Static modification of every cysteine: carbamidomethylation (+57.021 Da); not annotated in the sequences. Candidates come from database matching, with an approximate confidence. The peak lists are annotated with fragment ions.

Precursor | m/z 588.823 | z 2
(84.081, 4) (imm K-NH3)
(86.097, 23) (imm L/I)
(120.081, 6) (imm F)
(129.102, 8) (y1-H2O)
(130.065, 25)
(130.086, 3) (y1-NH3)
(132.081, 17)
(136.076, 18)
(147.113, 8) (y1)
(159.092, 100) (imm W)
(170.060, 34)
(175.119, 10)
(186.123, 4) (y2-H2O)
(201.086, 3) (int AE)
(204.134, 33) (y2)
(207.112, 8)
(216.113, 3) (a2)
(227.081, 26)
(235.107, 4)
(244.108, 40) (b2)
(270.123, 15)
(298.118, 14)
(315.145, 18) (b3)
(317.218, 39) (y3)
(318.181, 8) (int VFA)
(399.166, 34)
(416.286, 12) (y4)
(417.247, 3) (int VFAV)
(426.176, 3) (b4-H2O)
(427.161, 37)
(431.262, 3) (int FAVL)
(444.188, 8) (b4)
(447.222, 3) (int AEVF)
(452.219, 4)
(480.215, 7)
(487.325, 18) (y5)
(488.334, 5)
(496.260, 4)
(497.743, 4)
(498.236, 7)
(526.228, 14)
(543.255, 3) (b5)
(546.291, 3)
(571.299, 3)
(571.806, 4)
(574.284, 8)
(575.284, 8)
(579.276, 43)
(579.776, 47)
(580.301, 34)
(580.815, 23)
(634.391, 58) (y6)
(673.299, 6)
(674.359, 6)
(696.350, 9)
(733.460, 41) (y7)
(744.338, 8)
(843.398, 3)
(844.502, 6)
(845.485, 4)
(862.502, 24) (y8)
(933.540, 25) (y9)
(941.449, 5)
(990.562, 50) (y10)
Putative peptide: WGAEVFAVLGK [0.99]
Modified residues: none | Formula: C57H85N13O14 | Calculated mass: 1175.6339 Da | Explained intensity: 52% | Cleavages seen: 10 of 10 | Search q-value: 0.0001 | Organism: Synechocystis sp. | Measured neutral mass: 1175.631 Da

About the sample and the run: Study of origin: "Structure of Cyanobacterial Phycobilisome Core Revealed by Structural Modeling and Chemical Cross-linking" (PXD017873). Organism of origin: Synechocystis sp. PCC 6803 substr. GT-S. The sample: treatment: BS3 chemical cross-linking. Enzyme: trypsin. The mass spectrometer used for acquisition was Q Exactive HF.